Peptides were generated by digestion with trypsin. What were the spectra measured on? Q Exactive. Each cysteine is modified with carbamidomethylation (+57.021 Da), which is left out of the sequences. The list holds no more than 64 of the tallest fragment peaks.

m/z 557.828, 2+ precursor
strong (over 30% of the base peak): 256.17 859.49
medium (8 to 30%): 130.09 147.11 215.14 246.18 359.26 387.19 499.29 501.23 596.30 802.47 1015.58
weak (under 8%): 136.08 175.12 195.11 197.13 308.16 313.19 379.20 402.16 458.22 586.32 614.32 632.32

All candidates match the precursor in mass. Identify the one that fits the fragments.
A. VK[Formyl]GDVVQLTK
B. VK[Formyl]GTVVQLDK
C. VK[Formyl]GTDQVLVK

Option C, VK[Formyl]GTDQVLVK. b and y ions matched to peaks: 6 for A, 6 for B and 8 for C.

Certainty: 85%
Peak labels: y8 = 859.49, b2 = 256.17, y1 = 147.11, y9-H2O(2+) = 499.29, y2 = 246.18, y9 = 1015.58, y3 = 359.26, y7 = 802.47, y1-NH3 = 130.09, int(GTDQ) = 402.16, b3 = 313.19